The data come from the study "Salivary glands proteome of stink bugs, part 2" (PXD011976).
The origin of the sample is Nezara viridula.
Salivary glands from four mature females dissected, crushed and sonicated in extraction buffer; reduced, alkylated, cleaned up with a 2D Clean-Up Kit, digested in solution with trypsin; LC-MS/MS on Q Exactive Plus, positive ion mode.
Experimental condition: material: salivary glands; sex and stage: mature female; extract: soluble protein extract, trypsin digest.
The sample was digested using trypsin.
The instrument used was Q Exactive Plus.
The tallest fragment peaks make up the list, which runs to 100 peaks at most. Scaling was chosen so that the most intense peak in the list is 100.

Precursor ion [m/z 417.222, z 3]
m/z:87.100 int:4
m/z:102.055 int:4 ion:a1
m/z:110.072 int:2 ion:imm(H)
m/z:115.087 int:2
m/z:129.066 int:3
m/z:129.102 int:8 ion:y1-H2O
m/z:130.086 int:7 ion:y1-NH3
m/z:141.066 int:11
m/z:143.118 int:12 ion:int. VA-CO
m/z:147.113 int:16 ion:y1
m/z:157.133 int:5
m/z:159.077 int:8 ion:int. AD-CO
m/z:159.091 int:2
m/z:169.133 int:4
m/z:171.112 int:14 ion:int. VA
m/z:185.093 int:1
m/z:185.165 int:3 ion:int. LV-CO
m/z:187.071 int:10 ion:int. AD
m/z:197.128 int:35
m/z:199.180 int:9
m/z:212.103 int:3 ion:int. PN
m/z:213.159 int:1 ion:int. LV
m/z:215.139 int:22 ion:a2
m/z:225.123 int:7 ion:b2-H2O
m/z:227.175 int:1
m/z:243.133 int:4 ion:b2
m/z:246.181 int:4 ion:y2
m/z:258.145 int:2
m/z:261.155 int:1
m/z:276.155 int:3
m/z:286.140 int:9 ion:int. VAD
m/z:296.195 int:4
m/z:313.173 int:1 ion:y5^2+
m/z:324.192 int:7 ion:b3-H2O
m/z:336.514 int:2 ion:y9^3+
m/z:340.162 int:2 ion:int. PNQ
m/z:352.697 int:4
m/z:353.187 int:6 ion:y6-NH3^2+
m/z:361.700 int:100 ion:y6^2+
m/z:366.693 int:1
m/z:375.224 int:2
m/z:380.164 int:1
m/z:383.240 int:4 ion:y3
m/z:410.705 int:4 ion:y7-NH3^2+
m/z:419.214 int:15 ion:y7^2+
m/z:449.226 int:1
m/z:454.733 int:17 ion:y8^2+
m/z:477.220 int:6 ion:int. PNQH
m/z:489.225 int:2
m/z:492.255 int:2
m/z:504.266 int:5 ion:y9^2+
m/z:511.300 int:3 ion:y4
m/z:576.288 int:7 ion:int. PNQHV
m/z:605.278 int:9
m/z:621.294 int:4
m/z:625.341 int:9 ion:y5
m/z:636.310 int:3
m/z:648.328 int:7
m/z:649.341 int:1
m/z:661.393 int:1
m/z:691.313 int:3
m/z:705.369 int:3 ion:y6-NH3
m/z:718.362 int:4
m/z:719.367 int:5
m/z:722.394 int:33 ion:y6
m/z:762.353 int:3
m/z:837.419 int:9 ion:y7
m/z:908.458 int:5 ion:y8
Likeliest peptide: ELVADPNQHVK, high
Modified residues: none
Elemental formula: C54H88N16O18
Theoretical neutral mass: 1248.6463 Da
Cleavages seen: 9 of 10
Source protein: Protein phosphatase PP2A regulatory subunit A (NEZAVI_LOCUS15418, A0A9P0HTL4)
Location: 334-344
Species: Nezara viridula
Observed mass: 1248.644 Da